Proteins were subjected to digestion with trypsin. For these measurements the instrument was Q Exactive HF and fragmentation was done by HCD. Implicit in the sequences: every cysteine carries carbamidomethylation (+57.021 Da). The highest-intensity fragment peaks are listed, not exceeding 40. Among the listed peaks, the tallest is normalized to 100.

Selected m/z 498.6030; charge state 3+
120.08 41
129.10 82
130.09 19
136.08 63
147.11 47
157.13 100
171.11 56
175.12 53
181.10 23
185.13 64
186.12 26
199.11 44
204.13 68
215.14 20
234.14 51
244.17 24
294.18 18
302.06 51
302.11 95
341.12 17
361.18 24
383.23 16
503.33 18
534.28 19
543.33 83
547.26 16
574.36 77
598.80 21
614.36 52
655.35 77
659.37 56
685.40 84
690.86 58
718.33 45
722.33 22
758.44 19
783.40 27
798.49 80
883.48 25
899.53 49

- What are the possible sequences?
  IALEGDHVGSAPLSK
Confidence in the match: 0.99

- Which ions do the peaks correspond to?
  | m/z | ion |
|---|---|
| 157.13 | a2 |
| 129.10 | y1-H2O |
| 185.13 | b2 |
| 690.86 | y14 2+ |
| 659.37 | y7 |
| 234.14 | y2 |
| 147.11 | y1 |
| 598.80 | y12 2+ |
| 534.28 | y11 2+ |
| 130.09 | y1-NH3 |
| 758.44 | y8 |

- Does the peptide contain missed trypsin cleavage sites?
  It has none.